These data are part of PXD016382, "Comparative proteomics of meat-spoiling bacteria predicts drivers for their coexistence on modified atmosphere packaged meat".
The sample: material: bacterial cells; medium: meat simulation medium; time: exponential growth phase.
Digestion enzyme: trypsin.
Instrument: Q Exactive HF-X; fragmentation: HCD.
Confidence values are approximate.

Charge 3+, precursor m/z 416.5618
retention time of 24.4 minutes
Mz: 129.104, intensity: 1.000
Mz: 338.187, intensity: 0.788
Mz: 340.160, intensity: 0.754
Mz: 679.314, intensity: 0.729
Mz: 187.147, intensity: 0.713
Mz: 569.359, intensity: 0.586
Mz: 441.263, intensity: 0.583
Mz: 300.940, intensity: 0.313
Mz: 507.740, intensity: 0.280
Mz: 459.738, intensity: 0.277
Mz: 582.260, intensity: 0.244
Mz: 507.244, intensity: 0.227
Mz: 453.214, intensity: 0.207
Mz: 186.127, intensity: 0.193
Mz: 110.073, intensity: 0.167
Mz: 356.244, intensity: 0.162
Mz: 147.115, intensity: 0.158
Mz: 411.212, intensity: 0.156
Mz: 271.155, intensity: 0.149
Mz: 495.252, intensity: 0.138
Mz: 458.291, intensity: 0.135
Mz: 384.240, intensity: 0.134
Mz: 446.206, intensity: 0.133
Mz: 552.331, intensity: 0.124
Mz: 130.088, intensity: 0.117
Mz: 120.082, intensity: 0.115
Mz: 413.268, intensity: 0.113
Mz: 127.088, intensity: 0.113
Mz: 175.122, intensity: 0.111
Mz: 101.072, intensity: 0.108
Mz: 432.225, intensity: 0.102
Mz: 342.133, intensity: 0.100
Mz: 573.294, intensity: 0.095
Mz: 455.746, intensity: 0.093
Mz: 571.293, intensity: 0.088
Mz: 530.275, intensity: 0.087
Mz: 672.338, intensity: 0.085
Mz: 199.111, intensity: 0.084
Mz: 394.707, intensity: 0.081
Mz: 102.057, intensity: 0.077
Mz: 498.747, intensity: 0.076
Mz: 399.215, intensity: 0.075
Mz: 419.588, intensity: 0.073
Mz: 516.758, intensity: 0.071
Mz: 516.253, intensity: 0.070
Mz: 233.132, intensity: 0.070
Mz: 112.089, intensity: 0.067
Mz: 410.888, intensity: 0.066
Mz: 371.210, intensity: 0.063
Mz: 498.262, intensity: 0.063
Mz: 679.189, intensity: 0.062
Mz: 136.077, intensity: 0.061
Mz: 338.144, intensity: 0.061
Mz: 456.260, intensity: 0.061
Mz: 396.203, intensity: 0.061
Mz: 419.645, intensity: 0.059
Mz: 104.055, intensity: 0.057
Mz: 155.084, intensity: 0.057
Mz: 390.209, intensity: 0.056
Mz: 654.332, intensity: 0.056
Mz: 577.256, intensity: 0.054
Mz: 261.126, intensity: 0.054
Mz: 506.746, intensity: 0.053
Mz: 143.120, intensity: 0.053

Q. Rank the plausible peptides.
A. RNIGKPEDYR [almost certain]

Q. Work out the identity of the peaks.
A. 102.057: E immonium | 112.089: R-NH3 immonium | 136.077: Y immonium | 175.122: y1+ | 186.127: internal GK | 271.155: b2+ | 338.187: y2+ | 340.160: y5++ | 342.133: internal PED | 356.244: a3+ | 384.240: b3+ | 410.888: p-NH3+++ | 413.268: a4+ | 441.263: b4+ | 453.214: y3+ | 455.746: b8++ | 552.331: b5-NH3+ | 569.359: b5+ | 582.260: y4+ | 679.314: y5+
Further peaks fit a co-eluting peptide: LRGEDTM[Oxidation]EQR, 3+, precursor 417.54. Ions: 432.225: y3+ | 456.260: b4+ | 571.293: b5+ | 672.338: b6+